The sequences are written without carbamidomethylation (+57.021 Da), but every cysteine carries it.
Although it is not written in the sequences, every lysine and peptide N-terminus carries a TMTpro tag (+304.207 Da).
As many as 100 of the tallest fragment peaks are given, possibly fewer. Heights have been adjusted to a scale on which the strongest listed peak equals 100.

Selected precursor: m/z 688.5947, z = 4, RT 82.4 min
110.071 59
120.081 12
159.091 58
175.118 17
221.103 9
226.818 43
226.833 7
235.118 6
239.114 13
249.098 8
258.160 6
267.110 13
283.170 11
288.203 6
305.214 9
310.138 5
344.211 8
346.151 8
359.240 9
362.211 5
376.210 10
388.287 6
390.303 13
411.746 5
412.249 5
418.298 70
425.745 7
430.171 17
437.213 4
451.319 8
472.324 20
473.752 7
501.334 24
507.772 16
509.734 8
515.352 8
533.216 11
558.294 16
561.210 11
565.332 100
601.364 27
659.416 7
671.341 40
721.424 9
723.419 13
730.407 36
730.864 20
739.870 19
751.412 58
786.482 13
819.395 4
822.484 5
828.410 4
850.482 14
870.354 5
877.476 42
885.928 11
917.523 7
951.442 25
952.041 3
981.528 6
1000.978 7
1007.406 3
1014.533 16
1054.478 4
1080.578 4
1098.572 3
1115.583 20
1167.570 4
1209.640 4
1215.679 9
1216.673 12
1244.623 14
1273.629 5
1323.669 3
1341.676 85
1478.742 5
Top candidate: IM(+15.99)WVMYEHPETHFEELALR
How sure: secure
Modifications: oxidation on M2
Formula: C120[13C]7H188N28[15N]2O34S2
Monoisotopic mass: 2750.3521 Da
Mass error: -0.9 ppm
Explained intensity: 80%
Precursor neutral mass: 2750.350 Da
Peaks accounted for: 175.118: y1, 288.203: y2, 359.240: y3, 472.324: y4, 601.364: y5, 730.407: y6, 877.476: y7, 1014.533: y8, 507.772: y8²⁺, 1115.583: y9, 558.294: y9²⁺, 1244.623: y10, 1341.676: y11, 671.341: y11²⁺, 1478.742: y12, 739.870: y12²⁺, 885.928: y14²⁺, 951.442: y15²⁺, 1000.978: y16²⁺, 418.298: b1, 565.332: b2, 751.412: b3, 850.482: b4, 981.528: b5, 1273.629: b7, 1323.669: y11-H2O, 730.864: y12-H2O²⁺, 501.334: b2-CH4SO, 786.482: b4-CH4SO, 917.523: b5-CH4SO, 1080.578: b6-CH4SO, 390.303: a1, 723.419: a3, 822.484: a4, 221.103: int TH-H2O, 235.118: int HP, 239.114: int TH, 249.098: int EH-H2O, 267.110: int EH, 430.171: int YEH, 561.210: int MYEH, 110.071: imm. H, 120.081: imm. F, 159.091: imm. W, 305.214: tag ion

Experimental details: Digestion of the proteins employed trypsin. Mass spectrometer: Orbitrap Fusion Lumos.